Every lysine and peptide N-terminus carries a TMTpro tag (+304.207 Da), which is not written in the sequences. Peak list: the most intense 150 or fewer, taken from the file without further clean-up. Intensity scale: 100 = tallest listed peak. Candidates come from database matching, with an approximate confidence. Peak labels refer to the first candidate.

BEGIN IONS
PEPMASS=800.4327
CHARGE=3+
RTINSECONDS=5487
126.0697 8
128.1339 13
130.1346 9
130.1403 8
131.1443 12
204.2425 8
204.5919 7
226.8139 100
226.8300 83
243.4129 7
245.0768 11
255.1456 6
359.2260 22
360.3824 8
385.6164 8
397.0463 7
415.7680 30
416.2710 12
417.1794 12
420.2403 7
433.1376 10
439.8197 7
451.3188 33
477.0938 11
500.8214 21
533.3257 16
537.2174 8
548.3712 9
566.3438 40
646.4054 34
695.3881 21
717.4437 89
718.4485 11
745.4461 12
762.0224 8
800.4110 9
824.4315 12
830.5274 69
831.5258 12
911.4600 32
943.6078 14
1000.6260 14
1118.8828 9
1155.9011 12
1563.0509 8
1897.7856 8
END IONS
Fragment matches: 451.3188 y1 +K, 566.3438 y2 +D, 695.3881 y3 +E, 824.4315 y4 +E, 911.4600 y5 +S, 420.2403 b1 +D, 533.3257 b2 +I, 646.4054 b3 +I, 717.4437 b4 +A, 830.5274 b5 +I, 943.6078 b6 +L, 1000.6260 b7 +G, 245.0768 internal DE, 417.1794 internal LGMD, 433.1376 internal GMDE, 128.1339 reporter, 130.1346 reporter, 130.1403 reporter, 131.1443 reporter, 718.4485 b4 13C, 831.5258 b5 13C
Possible identities:
1) DIIAILGMDELSEEDK: 0.99
Chemical formula: C92[13C]14H177N19[15N]4O36S; Calculated monoisotopic mass: 2398.2798 Da; Bonds covered: 12 of 15; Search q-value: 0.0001; Species: Bdellovibrio bacteriovorus; Measured neutral mass: 2398.276 Da; Residues the ladder does not order: M8-L11

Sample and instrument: Digestion protease: trypsin. MS used: Orbitrap Fusion Lumos.